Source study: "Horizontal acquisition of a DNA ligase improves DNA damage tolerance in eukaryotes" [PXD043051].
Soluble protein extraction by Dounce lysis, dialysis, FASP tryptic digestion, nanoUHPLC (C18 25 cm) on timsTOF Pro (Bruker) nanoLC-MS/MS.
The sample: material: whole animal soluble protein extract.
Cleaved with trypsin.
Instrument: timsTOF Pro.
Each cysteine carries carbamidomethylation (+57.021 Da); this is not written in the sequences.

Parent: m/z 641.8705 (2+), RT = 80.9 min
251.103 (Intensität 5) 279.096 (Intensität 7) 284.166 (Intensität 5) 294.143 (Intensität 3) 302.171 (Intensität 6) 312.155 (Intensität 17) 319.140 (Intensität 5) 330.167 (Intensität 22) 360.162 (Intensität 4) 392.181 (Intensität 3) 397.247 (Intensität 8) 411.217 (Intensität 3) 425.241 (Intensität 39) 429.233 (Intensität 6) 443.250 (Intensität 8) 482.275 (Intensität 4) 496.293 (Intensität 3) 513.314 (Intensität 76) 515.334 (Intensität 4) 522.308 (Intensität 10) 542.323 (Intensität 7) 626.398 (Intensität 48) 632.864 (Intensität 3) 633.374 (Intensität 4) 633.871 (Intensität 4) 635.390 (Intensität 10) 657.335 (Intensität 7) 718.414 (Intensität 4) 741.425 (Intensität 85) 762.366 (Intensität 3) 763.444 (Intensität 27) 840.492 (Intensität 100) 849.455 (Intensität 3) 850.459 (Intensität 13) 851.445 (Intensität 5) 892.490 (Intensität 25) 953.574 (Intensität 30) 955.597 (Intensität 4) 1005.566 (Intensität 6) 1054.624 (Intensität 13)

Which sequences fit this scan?
DLTLVDLPGIAR (prob. 99%)

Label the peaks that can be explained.
840.492 y8+ | 741.425 y7+ | 513.314 y5+ | 626.398 y6+ | 425.241 b4-H2O+ | 953.574 y9+ | 330.167 b3+ | 312.155 b3-H2O+ | 1054.624 y10+ | 443.250 b4+ | 542.323 b5+ | 429.233 internal TLVD | 302.171 a3+ | 632.864 prec-H2O++

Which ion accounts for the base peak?
The ion observed at m/z 840.492 is y8+. It represents the last 8 residues (VDLPGIAR), charge 1+.